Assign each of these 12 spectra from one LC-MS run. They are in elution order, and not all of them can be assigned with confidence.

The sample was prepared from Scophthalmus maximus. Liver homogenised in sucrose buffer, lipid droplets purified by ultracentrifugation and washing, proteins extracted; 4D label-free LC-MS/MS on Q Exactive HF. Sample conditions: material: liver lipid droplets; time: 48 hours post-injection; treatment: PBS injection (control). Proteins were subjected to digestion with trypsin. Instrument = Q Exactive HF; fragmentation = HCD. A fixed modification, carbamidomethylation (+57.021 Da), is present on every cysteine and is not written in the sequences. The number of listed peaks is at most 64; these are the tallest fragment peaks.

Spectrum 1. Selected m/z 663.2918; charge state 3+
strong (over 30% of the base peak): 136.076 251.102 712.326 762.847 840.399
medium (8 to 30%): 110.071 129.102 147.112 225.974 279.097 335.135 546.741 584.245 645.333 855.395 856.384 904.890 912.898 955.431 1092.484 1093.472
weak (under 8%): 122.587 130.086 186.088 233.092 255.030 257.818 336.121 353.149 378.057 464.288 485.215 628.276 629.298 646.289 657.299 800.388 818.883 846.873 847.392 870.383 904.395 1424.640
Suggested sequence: YDGQTPAYHDPNYQYR (0.99)
Precursor mass error: +2.0 ppm | Intensity explained: 75%
Marked peaks: 629.298 y4 | 840.399 y6 | 955.431 y7 | 1092.484 y8 | 546.741 y8^2 | 628.276 y9^2 | 712.326 y11^2 | 762.847 y12^2 | 855.395 y14^2 | 912.898 y15^2 | 279.097 b2 | 336.121 b3 | 846.873 y14-NH3^2 | 904.395 y15-NH3^2 | 251.102 a2 | 657.299 p-H2O^3 | 186.088 int. GQ | 584.245 int. PAYHD | 110.071 immonium H | 136.076 immonium Y | 904.890 y15-NH3^2 isotope

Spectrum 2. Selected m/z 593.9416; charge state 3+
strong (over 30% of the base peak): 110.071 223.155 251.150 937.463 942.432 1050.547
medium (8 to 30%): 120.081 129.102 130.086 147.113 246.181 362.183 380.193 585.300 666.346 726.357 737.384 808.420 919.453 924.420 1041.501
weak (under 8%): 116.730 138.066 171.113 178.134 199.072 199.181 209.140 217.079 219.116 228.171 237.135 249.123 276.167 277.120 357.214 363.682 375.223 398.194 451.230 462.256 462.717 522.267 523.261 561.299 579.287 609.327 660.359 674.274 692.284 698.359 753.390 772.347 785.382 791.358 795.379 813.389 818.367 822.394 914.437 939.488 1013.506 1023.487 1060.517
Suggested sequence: HVYTFHIM[+15.9949]ESQDTR (0.60); else another sequence or form (0.40)
Marked peaks: 276.167 y2 | 772.347 y12^2 | 237.135 b2 | 785.382 b6 | 818.367 y7-CH4SO | 209.140 a2 | 110.071 immonium H | 120.081 immonium F
Probably co-isolated: HLEAAGFSEVK [z=2] - 147.113 y1 | 246.181 y2 | 251.150 b2 | 375.223 y3 | 380.193 b3 | 451.230 b4 | 462.256 y4 | 522.267 b5 | 579.287 b6 | 609.327 y5 | 666.346 y6 | 726.357 b7 | 737.384 y7 | 808.420 y8 | 813.389 b8 | 937.463 y9 | 942.432 b9 | 1041.501 b10 | 1050.547 y10

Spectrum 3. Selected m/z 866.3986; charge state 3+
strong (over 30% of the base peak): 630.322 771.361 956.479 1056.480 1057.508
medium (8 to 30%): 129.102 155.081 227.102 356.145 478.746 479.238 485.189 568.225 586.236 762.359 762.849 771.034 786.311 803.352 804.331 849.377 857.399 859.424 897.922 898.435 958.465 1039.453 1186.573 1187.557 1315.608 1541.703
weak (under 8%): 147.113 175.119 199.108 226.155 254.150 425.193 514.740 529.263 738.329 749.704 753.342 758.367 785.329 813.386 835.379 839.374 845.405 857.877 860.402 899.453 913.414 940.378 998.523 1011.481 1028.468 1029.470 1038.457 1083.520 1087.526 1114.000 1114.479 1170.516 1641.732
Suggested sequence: QDKGDCVPGVPEEETPTQPETQR (0.90)
Precursor mass error: +1.1 ppm | Intensity explained: 70%
Marked peaks: 175.119 y1 | 630.322 y5 | 758.367 y6 | 859.424 y7 | 956.479 y8 | 478.746 y8^2 | 1057.508 y9 | 529.263 y9^2 | 1186.573 y10 | 1315.608 y11 | 1541.703 y13 | 771.361 y13^2 | 897.922 y16^2 | 1056.480 b10 | 1641.732 b15 | 762.359 y13-H2O^2 | 762.849 y13-NH3^2 | 785.329 b7-H2O | 786.311 b7-NH3 | 940.378 b9-NH3 | 1038.457 b10-H2O | 1039.453 b10-NH3 | 860.402 p-H2O^3 | 155.081 int. PG | 199.108 int. TP | 227.102 int. PE | 254.150 int. VPG | 356.145 int. PEE | 485.189 int. PEEE | 586.236 int. PEEET

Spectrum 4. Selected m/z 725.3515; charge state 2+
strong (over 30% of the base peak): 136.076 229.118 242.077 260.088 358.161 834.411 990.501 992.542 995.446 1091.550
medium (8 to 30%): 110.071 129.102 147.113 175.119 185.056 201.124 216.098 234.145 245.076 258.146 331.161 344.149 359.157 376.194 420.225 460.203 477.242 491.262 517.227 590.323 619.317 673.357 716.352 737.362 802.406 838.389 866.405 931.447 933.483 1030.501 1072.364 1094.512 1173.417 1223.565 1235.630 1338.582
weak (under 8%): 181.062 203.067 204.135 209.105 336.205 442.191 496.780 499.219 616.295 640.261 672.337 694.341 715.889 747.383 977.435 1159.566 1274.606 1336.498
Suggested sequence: DSGVTGVSQQAWSK (0.99)
Precursor mass error: -0.8 ppm | Intensity explained: 45%
Marked peaks: 147.113 y1 | 234.145 y2 | 420.225 y3 | 491.262 y4 | 619.317 y5 | 747.383 y6 | 834.411 y7 | 933.483 y8 | 990.501 y9 | 1091.550 y10 | 203.067 b2 | 260.088 b3 | 359.157 b4 | 460.203 b5 | 517.227 b6 | 616.295 b7 | 129.102 y1-H2O | 185.056 b2-H2O | 242.077 b3-H2O | 442.191 b5-H2O | 499.219 b6-H2O | 331.161 a4 | 716.352 p-H2O^2 | 258.146 int. GVT
Probably co-isolated: IDEVEEM[+15.9949]LTSNR [z=2] - 175.119 y1 | 229.118 b2 | 358.161 b3 | 376.194 y3 | 477.242 y4 | 590.323 y5 | 737.362 y6 | 866.405 y7 | 995.446 y8 | 1094.512 y9 | 1223.565 y10 | 1338.582 y11

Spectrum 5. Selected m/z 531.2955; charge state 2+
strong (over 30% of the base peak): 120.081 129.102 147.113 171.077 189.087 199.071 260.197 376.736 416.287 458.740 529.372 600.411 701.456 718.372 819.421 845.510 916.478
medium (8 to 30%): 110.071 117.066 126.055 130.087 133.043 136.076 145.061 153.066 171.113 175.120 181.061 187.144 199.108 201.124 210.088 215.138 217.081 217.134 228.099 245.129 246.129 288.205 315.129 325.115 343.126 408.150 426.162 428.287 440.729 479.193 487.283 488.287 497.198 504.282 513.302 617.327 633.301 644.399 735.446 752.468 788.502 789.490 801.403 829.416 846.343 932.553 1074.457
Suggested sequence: ESGSTAIGVLK (0.99)
Precursor mass error: +0.0 ppm | Intensity explained: 36%
Marked peaks: 147.113 y1 | 260.197 y2 | 416.287 y4 | 529.372 y5 | 600.411 y6 | 701.456 y7 | 845.510 y9 | 932.553 y10 | 217.081 b2 | 129.102 y1-H2O | 130.087 y1-NH3 | 199.071 b2-H2O | 343.126 b4-H2O | 189.087 a2
Probably co-isolated: FPTTEEALR [z=2] - 175.120 y1 | 245.129 b2 | 288.205 y2 | 488.287 y4 | 617.327 y5 | 718.372 y6 | 819.421 y7 | 916.478 y8

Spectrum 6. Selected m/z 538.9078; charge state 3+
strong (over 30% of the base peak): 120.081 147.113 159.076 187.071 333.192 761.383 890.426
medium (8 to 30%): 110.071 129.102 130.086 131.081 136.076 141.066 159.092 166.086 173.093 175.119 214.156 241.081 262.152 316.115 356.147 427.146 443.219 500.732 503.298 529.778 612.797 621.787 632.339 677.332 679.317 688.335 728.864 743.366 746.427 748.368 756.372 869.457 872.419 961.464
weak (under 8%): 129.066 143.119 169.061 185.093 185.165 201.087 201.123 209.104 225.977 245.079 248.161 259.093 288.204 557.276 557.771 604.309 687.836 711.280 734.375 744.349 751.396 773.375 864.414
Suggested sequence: EGADEIDHAEMELR (0.99)
Precursor mass error: +1.5 ppm | Intensity explained: 28%
Marked peaks: 175.119 y1 | 288.204 y2 | 677.332 y5 | 748.368 y6 | 443.219 y7^2 | 500.732 y8^2 | 557.276 y9^2 | 621.787 y10^2 | 679.317 y11^2 | 187.071 b2 | 612.797 y10-H2O^2 | 169.061 b2-H2O | 159.076 a2 | 316.115 int. ADE | 110.071 immonium H

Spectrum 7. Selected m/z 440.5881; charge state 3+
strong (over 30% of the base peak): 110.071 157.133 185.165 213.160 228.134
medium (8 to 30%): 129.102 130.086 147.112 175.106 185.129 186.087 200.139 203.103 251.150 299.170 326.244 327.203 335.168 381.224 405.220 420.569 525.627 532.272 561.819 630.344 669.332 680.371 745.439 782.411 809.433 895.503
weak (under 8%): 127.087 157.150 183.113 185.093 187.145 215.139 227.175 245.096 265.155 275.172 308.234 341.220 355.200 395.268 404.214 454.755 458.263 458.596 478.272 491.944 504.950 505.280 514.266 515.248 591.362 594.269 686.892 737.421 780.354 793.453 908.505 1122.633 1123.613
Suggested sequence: LANIVPM[+15.9949]AIPHK (0.50); else LANIVPM[+15.9949]ALPHK (0.50)
These differ only by I and L, which have the same mass.
Marked peaks, assuming the first: 147.112 y1 | 381.224 y3 | 809.433 y7 | 405.220 y7^2 | 908.505 y8 | 454.755 y8^2 | 185.129 b2 | 299.170 b3 | 129.102 y1-H2O | 130.086 y1-NH3 | 745.439 y7-CH4SO | 157.133 a2 | 327.203 int. NIV | 110.071 immonium H

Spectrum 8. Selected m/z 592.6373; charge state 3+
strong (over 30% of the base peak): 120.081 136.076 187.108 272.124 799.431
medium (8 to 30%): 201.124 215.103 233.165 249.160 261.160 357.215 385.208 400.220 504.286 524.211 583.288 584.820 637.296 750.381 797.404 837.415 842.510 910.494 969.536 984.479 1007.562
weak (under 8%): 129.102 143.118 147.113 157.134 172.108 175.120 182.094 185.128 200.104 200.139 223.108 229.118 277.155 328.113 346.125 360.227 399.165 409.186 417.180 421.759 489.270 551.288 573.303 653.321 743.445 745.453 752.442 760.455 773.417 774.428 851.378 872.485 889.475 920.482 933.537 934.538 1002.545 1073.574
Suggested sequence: FLEESYPSANQIHIK (0.90)
Precursor mass error: +0.6 ppm | Intensity explained: 23%
Marked peaks: 147.113 y1 | 752.442 y6 | 1007.562 y9 | 504.286 y9^2 | 261.160 b2 | 129.102 y1-H2O | 233.165 a2 | 328.113 int. EES-H2O | 346.125 int. EES | 120.081 immonium F | 136.076 immonium Y
Probably co-isolated: QAFSLIDM[+15.9949]SR [z=2] - 175.120 y1 | 200.104 b2 | 409.186 y3 | 524.211 y4 | 637.296 y5 | 750.381 y6 | 837.415 y7 | 984.479 y8

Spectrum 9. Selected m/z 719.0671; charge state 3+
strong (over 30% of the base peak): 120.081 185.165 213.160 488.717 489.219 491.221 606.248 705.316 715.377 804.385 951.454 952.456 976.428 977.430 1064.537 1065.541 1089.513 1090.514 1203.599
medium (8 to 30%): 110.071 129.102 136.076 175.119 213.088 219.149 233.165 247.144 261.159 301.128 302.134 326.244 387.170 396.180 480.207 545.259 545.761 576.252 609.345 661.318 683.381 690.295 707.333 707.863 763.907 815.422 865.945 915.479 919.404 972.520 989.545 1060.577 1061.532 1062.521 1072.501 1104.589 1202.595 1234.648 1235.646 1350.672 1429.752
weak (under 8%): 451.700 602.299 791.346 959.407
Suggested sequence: VLIVTAEPDLPYM[+15.9949]RPPLSK (0.90)
Precursor mass error: +1.7 ppm | Intensity explained: 19%
Marked peaks: 1104.589 y9 | 609.345 y10^2 | 1429.752 y12 | 715.377 y12^2 | 815.422 y14^2 | 865.945 y15^2 | 915.479 y16^2 | 213.160 b2 | 326.244 b3 | 129.102 y1-H2O | 683.381 y12-CH4SO^2 | 185.165 a2 | 136.076 immonium Y

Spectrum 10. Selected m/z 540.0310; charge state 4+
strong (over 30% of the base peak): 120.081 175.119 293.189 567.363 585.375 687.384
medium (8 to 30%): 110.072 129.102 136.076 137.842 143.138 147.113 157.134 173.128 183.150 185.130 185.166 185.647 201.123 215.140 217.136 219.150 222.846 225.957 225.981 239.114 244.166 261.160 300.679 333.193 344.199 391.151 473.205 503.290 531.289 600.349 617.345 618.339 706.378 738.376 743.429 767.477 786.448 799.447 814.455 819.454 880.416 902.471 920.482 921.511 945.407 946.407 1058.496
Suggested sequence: SGIHSGDYQLAEIVSPGLWK (0.90)
Precursor mass error: +2.2 ppm | Intensity explained: 26%
Marked peaks: 147.113 y1 | 333.193 y2 | 503.290 y4 | 600.349 y5 | 300.679 y5^2 | 687.384 y6 | 344.199 y6^2 | 786.448 y7 | 945.407 b9 | 473.205 b9^2 | 1058.496 b10 | 129.102 y1-H2O | 110.072 immonium H | 136.076 immonium Y

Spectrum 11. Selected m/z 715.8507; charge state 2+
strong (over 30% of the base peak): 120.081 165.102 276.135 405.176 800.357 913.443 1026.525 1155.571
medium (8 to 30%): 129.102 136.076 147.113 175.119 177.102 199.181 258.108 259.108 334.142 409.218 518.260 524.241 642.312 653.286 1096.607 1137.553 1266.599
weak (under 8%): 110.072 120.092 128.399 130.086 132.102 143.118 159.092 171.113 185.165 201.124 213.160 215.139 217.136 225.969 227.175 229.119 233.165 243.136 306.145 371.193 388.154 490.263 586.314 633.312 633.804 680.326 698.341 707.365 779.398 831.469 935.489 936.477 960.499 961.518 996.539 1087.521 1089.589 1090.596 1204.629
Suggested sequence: FQELIFEDFSR (0.99)
Precursor mass error: -0.7 ppm | Intensity explained: 70%
Marked peaks: 175.119 y1 | 409.218 y3 | 524.241 y4 | 653.286 y5 | 800.357 y6 | 913.443 y7 | 1026.525 y8 | 1155.571 y9 | 642.312 y10^2 | 276.135 b2 | 405.176 b3 | 518.260 b4 | 1137.553 y9-H2O | 1266.599 y10-NH3 | 633.312 y10-H2O^2 | 633.804 y10-NH3^2 | 259.108 b2-NH3 | 388.154 b3-NH3 | 490.263 a4 | 199.181 int. LI-CO | 215.139 int. EL-CO | 227.175 int. LI | 243.136 int. EL | 258.108 int. QE | 371.193 int. QEL | 120.081 immonium F

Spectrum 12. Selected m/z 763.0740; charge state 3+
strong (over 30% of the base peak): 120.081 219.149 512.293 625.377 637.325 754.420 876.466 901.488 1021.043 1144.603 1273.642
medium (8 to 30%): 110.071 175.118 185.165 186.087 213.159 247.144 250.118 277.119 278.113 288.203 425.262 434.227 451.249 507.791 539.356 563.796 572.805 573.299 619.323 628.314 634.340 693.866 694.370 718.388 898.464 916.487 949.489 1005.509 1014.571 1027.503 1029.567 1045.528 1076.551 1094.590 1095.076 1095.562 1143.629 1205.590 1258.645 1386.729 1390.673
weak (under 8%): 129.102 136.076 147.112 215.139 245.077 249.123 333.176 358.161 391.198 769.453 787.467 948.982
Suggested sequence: VFTDRPSLLDELFEISHIR (0.99)
Precursor mass error: -0.3 ppm | Intensity explained: 68%
Marked peaks: 175.118 y1 | 288.203 y2 | 425.262 y3 | 512.293 y4 | 625.377 y5 | 754.420 y6 | 901.488 y7 | 451.249 y7^2 | 1014.571 y8 | 507.791 y8^2 | 1258.645 y10 | 1021.043 y17^2 | 247.144 b2 | 619.323 b5 | 916.487 b8 | 1029.567 b9 | 1144.603 b10 | 572.805 b10^2 | 1273.642 b11 | 637.325 b11^2 | 1386.729 b12 | 693.866 b12^2 | 563.796 b10-H2O^2 | 628.314 b11-H2O^2 | 219.149 a2 | 245.077 int. DE | 249.123 int. FT | 277.119 int. FE | 358.161 int. LDE | 110.071 immonium H | 120.081 immonium F | 694.370 b12^2 isotope